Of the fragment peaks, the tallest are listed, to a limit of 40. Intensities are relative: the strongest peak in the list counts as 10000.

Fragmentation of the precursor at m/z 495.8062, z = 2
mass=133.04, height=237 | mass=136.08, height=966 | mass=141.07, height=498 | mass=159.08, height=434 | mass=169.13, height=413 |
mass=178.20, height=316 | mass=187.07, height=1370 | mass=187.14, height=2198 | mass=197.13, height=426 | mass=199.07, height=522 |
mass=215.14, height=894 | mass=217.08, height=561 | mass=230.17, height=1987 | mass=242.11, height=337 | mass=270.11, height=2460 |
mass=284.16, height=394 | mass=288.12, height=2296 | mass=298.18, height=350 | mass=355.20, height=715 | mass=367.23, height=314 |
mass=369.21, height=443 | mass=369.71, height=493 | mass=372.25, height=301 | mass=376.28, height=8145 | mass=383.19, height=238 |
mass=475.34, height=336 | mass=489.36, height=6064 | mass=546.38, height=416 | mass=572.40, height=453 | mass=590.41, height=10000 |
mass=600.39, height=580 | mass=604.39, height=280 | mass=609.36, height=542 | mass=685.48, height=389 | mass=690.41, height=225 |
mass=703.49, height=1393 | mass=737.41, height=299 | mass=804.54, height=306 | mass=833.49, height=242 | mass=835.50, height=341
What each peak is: a2 = 159.08, b2 = 187.07, internal TL-CO = 187.14, internal TL-H2O = 197.13, internal DT-H2O = 199.07, internal TL = 215.14, internal DT = 217.08, whole tag = 230.17, b3-H2O = 270.11, b3 = 288.12, y1 = 376.28, b4-H2O = 383.19, y2 = 489.36, y3-H2O = 572.40, y3 = 590.41, y4-H2O = 685.48, y4 = 703.49, y5 = 804.54
Candidate sequences:
  ADTLTLK[+229.1629]: firm
Elemental formula: C41[13C]4H80N9[15N]O14; Monoisotopic mass: 989.5960 Da; Intensity explained: 82%; Backbone bonds with an ion: 5 of 6; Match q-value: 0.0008; Observed mass: 989.598 Da

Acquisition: Organism(s): Mus musculus. The protein sample was treated with trypsin for digestion. Acquisition details: instrument Orbitrap Fusion Lumos, fragmentation HCD.